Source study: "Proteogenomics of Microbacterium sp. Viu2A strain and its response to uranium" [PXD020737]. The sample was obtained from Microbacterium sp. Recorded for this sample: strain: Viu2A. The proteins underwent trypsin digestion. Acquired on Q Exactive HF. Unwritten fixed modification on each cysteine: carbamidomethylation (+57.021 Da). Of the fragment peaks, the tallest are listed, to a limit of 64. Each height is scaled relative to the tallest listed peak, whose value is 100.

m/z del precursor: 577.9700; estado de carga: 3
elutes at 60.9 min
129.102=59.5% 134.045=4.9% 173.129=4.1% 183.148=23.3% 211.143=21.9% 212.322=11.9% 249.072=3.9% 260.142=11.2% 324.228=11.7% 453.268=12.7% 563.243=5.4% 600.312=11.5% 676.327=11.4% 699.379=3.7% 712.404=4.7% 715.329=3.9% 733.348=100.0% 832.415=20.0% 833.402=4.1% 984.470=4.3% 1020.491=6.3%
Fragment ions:
134.045,y1
183.148,PI-CO internal
211.143,PI internal
249.072,y2
260.142,b2
324.228,PII internal
453.268,PIIE internal
563.243,y5
676.327,y6
712.404,b6
715.329,y7-H2O
733.348,y7
832.415,y8
1020.491,y10
Suggested sequence: MKPIIESTVGIRGTDD
Confidence in the match: 0.98
Mods: none
Chemical formula: C73H126N20O26S
Matched intensity: 71%
Bond coverage: 8 of 15
Neutral mass: 1730.888 Da
Order not shown by the fragments: M1-K2, P3-E6, S7-T8, R12-T14